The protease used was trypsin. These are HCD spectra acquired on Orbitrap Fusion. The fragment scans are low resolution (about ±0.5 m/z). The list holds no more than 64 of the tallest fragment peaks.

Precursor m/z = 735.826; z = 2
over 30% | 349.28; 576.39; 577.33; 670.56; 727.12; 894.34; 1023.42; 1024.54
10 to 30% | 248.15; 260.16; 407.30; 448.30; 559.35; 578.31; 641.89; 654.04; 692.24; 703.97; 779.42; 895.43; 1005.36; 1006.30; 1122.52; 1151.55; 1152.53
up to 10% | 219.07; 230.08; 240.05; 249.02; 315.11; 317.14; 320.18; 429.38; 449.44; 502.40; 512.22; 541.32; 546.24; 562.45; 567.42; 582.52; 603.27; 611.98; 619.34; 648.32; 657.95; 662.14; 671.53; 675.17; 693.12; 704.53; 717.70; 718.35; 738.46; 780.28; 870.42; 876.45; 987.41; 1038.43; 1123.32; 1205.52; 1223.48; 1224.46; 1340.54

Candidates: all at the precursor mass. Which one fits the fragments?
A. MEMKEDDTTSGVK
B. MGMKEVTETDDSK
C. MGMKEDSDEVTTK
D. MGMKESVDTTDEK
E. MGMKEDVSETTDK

C
b and y ions with a match: 2 for A, 13 for B, 17 for C, 10 for D and 12 for E.

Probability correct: 0.99
Fragment annotation: y2 at 248.15 | y3 at 349.28 | y7 at 779.42 | y9 at 1023.42 | y10 at 1151.55 | y10++ at 576.39 | y11++ at 641.89 | y12++ at 670.56 | b3 at 320.18 | b10 at 1122.52 | b11 at 1223.48 | y2-H2O at 230.08 | b6-NH3 at 675.17 | b9-H2O at 1005.36 | b11-H2O at 1205.52 | y4 or b4 at 448.30 | y5-H2O or b5-H2O at 559.35 | b6 or y6 at 692.24 | y8 or b8 at 894.34 | parent-H2O++ at 727.12 | y7 isotope at 780.28 | y9 isotope at 1024.54 | b10 isotope at 1123.32 | b11 isotope at 1224.46